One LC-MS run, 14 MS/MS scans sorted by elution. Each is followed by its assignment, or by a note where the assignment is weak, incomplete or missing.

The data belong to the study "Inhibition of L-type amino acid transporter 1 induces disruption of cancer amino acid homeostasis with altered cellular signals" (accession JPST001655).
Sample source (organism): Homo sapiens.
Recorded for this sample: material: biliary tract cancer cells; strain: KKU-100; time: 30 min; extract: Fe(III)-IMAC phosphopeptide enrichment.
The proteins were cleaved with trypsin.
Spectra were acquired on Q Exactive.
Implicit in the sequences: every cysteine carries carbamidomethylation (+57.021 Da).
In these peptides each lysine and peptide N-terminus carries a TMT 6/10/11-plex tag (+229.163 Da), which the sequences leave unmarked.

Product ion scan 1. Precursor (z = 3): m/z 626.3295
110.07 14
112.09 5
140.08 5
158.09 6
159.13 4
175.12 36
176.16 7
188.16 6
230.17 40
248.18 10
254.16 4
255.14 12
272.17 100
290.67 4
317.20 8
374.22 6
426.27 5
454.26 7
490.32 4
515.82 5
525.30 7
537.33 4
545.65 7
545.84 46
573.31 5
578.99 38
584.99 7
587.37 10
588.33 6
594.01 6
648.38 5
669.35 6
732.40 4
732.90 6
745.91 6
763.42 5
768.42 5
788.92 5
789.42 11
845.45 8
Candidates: {"SHASGVKTS[Phospho]PDPR": "80%", "SHASGVKT[Phospho]SPDPR": "15%"}
Localization is not certain.
Peaks accounted for for the leading candidate: {"110.07": "imm. H", "112.09": "imm. R-NH3", "158.09": "y1-NH3", "175.12": "y1", "230.17": "intact tag", "254.16": "y2-H2O", "255.14": "y2-NH3", "272.17": "y2", "317.20": "b1", "426.27": "a2", "454.26": "b2", "525.30": "b3", "648.38": "b9-H3PO4(2+)", "669.35": "b5", "768.42": "b6"}

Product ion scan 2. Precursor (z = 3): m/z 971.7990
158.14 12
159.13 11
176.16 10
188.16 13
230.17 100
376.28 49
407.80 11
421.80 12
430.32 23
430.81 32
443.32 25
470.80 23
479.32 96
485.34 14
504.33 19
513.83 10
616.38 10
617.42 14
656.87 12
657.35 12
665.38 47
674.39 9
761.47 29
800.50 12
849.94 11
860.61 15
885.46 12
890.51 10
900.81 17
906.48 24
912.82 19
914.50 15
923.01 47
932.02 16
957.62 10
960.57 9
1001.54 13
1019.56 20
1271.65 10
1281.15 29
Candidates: {"VRKN[Deamidated]S[Phospho]STDQGS[Phospho]DEEGSLQK": "90%"}
Monoisotopic mass: 2912.3774 Da; Mass error: -0.8 ppm; Bonds covered: 9 of 18
Peaks accounted for: {"230.17": "intact tag", "376.28": "y1", "421.80": "b3(2+)", "470.80": "b4-NH3(2+)", "479.32": "b4(2+)", "485.34": "b2", "504.33": "y2", "513.83": "b5-H3PO4(2+)", "617.42": "y3", "665.38": "b8-H3PO4(2+)", "761.47": "y5", "890.51": "y6", "957.62": "b4", "1001.54": "y7-H2O", "1019.56": "y7"}

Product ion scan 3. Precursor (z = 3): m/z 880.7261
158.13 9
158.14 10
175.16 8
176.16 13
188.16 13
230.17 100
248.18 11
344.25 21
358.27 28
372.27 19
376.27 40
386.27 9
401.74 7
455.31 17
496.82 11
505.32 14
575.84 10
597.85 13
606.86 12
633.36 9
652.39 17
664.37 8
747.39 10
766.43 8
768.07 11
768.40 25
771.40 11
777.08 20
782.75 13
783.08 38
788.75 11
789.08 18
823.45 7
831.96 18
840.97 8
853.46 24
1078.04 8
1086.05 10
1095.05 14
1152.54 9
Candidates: {"RKPS[Phospho]TSDDS[Phospho]DS[Phospho]NFEK": "60%", "RKPS[Phospho]TS[Phospho]DDS[Phospho]DSNFEK": "15%", "RKPS[Phospho]T[Phospho]SDDS[Phospho]DSNFEK": "10%", "RKPSTS[Phospho]DDS[Phospho]DS[Phospho]NFEK": "5%"}
Localization is not certain.
Peaks accounted for for the leading candidate: {"230.17": "intact tag", "372.27": "b2(2+)", "376.27": "y1", "386.27": "b1", "455.31": "b4-H3PO4(2+)", "505.32": "y2", "606.86": "b7-H3PO4(2+)", "652.39": "y3", "664.37": "b8-H3PO4(2+)", "766.43": "y4"}

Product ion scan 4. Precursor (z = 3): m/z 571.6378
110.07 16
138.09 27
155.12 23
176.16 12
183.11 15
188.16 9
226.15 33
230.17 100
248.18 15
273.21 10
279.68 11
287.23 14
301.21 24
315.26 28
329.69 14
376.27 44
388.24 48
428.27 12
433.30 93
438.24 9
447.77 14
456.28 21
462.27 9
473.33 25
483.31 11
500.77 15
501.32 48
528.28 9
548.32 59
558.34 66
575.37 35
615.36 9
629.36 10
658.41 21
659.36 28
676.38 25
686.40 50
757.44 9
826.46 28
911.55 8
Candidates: {"ASLGQAS[Phospho]IQN[Deamidated]GK": "90%"}
Monoisotopic mass: 1711.8912 Da; Mass error: +0.2 ppm; Bonds covered: 10 of 11
Peaks accounted for: {"230.17": "intact tag", "273.21": "a1", "301.21": "b1", "376.27": "y1", "388.24": "b2", "433.30": "y2", "473.33": "a3", "483.31": "b3-H2O", "501.32": "b3", "548.32": "y3", "558.34": "b4", "659.36": "y4-NH3", "676.38": "y4", "686.40": "b5", "757.44": "b6", "826.46": "b7-H3PO4"}

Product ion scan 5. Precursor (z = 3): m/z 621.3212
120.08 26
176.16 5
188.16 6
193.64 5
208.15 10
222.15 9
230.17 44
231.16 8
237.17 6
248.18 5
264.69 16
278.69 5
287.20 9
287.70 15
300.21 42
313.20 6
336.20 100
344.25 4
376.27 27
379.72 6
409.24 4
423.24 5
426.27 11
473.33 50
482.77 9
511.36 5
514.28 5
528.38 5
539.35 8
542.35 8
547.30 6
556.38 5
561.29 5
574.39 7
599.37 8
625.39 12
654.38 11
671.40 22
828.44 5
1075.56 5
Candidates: {"RGLN[Deamidated]S[Phospho]SFETSPK": "40%"}
Peaks accounted for: {"120.08": "imm. F", "193.64": "b1(2+)", "222.15": "b2(2+)", "230.17": "intact tag", "237.17": "y2(2+)", "278.69": "b3(2+)", "336.20": "b4(2+)", "376.27": "y1", "426.27": "b2-NH3", "473.33": "y2", "528.38": "a3", "539.35": "b3-NH3", "542.35": "y3-H2O", "556.38": "b3", "654.38": "b4-NH3", "671.40": "b4"}

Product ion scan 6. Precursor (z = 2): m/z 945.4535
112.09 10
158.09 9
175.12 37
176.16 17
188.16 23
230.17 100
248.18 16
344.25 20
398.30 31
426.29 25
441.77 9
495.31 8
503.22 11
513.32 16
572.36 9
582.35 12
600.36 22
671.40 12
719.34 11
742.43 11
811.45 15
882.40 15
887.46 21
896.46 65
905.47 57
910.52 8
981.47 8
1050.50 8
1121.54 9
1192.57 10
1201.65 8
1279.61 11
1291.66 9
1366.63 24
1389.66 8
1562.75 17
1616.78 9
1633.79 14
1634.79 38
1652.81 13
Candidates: {"PVSSAAS[Phospho]VYAGAGGSGSR": "95%"}
Monoisotopic mass: 1888.8883 Da; Mass error: +2.2 ppm; Bonds covered: 9 of 17
Peaks accounted for: {"112.09": "imm. R-NH3", "158.09": "y1-NH3", "175.12": "y1", "230.17": "intact tag", "398.30": "a2", "426.29": "b2", "495.31": "b3-H2O", "503.22": "y6-NH3", "513.32": "b3", "572.36": "a4", "582.35": "b4-H2O", "600.36": "b4", "671.40": "b5", "719.34": "y9", "742.43": "b6", "811.45": "b7-H3PO4", "882.40": "y10", "896.46": "precursor-H3PO4(2+)", "910.52": "b8-H3PO4", "981.47": "y11", "1050.50": "y12-H3PO4", "1121.54": "y13-H3PO4", "1192.57": "y14-H3PO4", "1201.65": "b11-H3PO4", "1279.61": "y15-H3PO4", "1366.63": "y16-H3PO4"}

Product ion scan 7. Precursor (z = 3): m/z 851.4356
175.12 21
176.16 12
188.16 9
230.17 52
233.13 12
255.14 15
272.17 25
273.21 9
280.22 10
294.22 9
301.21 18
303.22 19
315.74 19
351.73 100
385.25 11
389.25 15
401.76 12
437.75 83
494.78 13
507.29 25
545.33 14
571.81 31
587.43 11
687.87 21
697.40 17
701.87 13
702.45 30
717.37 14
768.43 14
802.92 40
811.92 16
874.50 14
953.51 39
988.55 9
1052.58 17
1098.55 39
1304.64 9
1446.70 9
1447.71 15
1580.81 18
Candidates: no reliable match

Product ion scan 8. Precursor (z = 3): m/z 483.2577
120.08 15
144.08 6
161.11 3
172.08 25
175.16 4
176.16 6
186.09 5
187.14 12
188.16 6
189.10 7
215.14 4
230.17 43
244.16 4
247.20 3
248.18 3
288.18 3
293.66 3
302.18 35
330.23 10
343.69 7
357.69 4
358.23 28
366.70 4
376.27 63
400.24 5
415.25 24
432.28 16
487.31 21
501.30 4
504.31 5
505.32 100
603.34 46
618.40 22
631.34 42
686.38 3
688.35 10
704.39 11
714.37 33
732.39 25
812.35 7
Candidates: {"QGS[Phospho]FTIEK": "98%"}
Monoisotopic mass: 1446.7525 Da; Mass error: -0.9 ppm; Bonds covered: 5 of 7
Peaks accounted for: {"120.08": "imm. F", "187.14": "internal TI-CO", "215.14": "internal TI", "230.17": "intact tag", "244.16": "y2-H2O(2+)", "330.23": "a1", "358.23": "b1", "376.27": "y1", "415.25": "b2", "487.31": "y2-H2O", "505.32": "y2", "618.40": "y3", "631.34": "b4-H3PO4", "732.39": "b5-H3PO4", "812.35": "b5-H2O"}

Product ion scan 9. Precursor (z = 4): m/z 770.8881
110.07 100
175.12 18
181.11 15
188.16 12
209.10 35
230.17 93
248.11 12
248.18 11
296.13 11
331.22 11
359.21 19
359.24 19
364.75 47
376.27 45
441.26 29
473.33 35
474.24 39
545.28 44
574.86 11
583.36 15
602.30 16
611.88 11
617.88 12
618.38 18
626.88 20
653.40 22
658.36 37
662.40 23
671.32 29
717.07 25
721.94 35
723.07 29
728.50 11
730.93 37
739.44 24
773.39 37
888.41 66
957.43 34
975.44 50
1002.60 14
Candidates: {"EDALDDSVSSSSVHAS[Phospho]PLASSPVRK at M+1": "65%", "EDALDDSVSSSSVHASPLASS[Phospho]PVRK at M+1": "25%", "EDALDDSVSSSSVHASPLAS[Phospho]SPVRK at M+1": "10%"}
Localization is not certain.
Peaks accounted for for the leading candidate: {"110.07": "imm. H", "181.11": "internal HA-CO", "209.10": "internal HA", "230.17": "intact tag", "331.22": "a1", "359.21": "b1", "364.75": "y4(2+)", "376.27": "y1", "474.24": "b2", "545.28": "b3", "583.36": "y9-H2O(2+)", "626.88": "y10-H3PO4(2+)", "658.36": "b4", "662.40": "y11-H3PO4(2+)", "728.50": "y4", "730.93": "y12-H3PO4(2+)", "773.39": "b5", "888.41": "b6", "957.43": "b7-H2O", "975.44": "b7"}

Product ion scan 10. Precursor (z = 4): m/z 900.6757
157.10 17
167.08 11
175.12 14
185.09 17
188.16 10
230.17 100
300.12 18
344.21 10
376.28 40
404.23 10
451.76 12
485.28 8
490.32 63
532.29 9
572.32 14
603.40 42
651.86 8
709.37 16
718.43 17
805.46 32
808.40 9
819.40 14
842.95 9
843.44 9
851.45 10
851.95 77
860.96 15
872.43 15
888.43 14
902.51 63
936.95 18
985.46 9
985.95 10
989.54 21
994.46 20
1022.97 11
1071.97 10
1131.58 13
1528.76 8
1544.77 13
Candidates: {"SSQGTES[Phospho]GKDS[Phospho]EQEN[Deamidated]GLGSLSPSDLNK": "45%", "SSQGTES[Phospho]GKDS[Phospho]EQENGLGSLSPSDLNK at M+1": "25%", "SSQGTES[Phospho]GKDSEQENGLGS[Phospho]LSPSDLNK at M+1": "10%"}
Peaks accounted for for the leading candidate: {"157.10": "internal SP-CO", "167.08": "internal SP-H2O", "185.09": "internal SP", "230.17": "intact tag", "300.12": "internal PSD", "376.28": "y1", "404.23": "b2", "451.76": "y6(2+)", "490.32": "y2", "532.29": "b3", "603.40": "y3", "651.86": "b9-H3PO4(2+)", "709.37": "b10-H3PO4(2+)", "718.43": "y4", "805.46": "y5", "819.40": "b6", "888.43": "b7-H3PO4", "902.51": "y6", "985.95": "b14-H3PO4(2+)", "989.54": "y7", "1071.97": "b16-H3PO4(2+)"}

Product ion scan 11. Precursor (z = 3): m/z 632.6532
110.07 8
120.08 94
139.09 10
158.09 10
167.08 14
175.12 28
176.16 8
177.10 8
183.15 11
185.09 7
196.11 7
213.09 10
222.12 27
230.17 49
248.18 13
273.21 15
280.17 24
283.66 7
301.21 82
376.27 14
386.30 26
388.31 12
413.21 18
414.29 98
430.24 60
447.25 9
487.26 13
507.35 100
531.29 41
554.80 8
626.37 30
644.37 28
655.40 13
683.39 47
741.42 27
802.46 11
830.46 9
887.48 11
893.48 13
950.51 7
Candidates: {"AIPN[Deamidated]GFGT[Phospho]SPLTPSAR": "85%"}
Monoisotopic mass: 1894.9393 Da; Mass error: -0.8 ppm; Bonds covered: 11 of 15
Peaks accounted for: {"120.08": "imm. F", "158.09": "y1-NH3", "167.08": "internal SP-H2O", "175.12": "y1", "185.09": "internal SP", "213.09": "internal PN[Deamidated]", "230.17": "intact tag", "273.21": "a1", "301.21": "b1", "386.30": "a2", "413.21": "y4-NH3", "414.29": "b2", "430.24": "y4", "531.29": "y5", "626.37": "b4", "644.37": "y6", "655.40": "a5", "683.39": "b5", "741.42": "y7", "802.46": "a6", "830.46": "b6", "887.48": "b7"}

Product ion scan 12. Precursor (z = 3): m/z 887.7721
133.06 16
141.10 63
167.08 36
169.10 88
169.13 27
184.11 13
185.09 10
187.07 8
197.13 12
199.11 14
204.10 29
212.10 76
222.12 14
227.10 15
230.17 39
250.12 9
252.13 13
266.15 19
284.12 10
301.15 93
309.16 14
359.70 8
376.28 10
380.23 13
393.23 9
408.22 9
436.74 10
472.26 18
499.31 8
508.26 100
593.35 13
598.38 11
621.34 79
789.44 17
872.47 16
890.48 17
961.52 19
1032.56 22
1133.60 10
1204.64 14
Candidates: {"YDIPATAATATSPTPNPVPS[Phospho]VPAN": "55%", "YDIPATAATATS[Phospho]PTPNPVPSVPAN": "20%", "YDIPATAATATSPT[Phospho]PNPVPSVPAN": "20%"}
Localization is not certain.
Peaks accounted for for the leading candidate: {"133.06": "y1", "141.10": "internal PA-CO", "167.08": "internal SP-H2O", "169.10": "internal PA", "169.13": "internal PV-CO", "184.11": "internal PN-CO", "185.09": "internal SP", "187.07": "y2-NH3", "197.13": "internal PV", "199.11": "internal PT", "204.10": "y2", "212.10": "internal PN", "230.17": "intact tag", "284.12": "y3-NH3", "301.15": "y3", "309.16": "internal PNP", "393.23": "b1", "408.22": "internal PNPV", "508.26": "b2", "593.35": "a3", "621.34": "b3", "789.44": "b5", "872.47": "b6-H2O", "890.48": "b6", "961.52": "b7", "1032.56": "b8", "1133.60": "b9", "1204.64": "b10"}

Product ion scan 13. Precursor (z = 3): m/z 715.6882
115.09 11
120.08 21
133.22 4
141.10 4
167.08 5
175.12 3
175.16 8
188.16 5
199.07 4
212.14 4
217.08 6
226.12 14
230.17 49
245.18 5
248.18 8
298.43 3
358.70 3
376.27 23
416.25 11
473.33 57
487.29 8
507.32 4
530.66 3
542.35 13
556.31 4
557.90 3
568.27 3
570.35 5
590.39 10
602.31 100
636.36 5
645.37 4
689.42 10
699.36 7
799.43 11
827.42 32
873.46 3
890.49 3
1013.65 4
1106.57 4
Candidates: {"WADPQISESNFS[Phospho]PK at M+1": "98%"}
Monoisotopic mass: 2143.0393 Da; Bonds covered: 7 of 13
Peaks accounted for: {"120.08": "imm. F", "199.07": "internal SE-H2O", "217.08": "internal SE", "226.12": "internal PQ", "230.17": "intact tag", "376.27": "y1", "416.25": "b1", "473.33": "y2", "487.29": "b2", "542.35": "y3-H3PO4", "602.31": "b3", "689.42": "y4-H3PO4", "699.36": "b4", "799.43": "a5", "827.42": "b5", "890.49": "y6-H3PO4", "1106.57": "y8-H3PO4"}

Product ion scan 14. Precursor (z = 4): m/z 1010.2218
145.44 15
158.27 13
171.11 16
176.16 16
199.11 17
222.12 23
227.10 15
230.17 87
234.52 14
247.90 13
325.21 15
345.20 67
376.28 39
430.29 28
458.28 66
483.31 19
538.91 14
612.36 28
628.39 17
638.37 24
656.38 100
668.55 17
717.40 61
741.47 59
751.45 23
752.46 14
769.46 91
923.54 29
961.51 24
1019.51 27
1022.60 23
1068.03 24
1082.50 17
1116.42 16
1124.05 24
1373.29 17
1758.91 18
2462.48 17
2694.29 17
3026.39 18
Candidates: {"DLPTIPGVTS[Phospho]PSSDEPPMEASQSHLRNS[Phospho]PEDK at M+1": "30%", "DLPTIPGVTSPSSDEPPMEASQS[Phospho]HLRNS[Phospho]PEDK at M+1": "5%", "DLPTIPGVTS[Phospho]PSSDEPPMEASQS[Phospho]HLRNSPEDK at M+1": "5%", "DLPTIPGVTSPSS[Phospho]DEPPMEASQSHLRNS[Phospho]PEDK at M+1": "5%"}
Localization is not certain.
Peaks accounted for for the leading candidate: {"171.11": "internal PT-CO", "199.11": "internal PT", "227.10": "internal EP", "230.17": "intact tag", "345.20": "b1", "376.28": "y1", "430.29": "a2", "458.28": "b2", "628.39": "a4", "638.37": "b4-H2O", "656.38": "b4", "717.40": "y4", "741.47": "a5", "751.45": "b5-H2O", "769.46": "b5", "923.54": "b7", "1022.60": "b8"}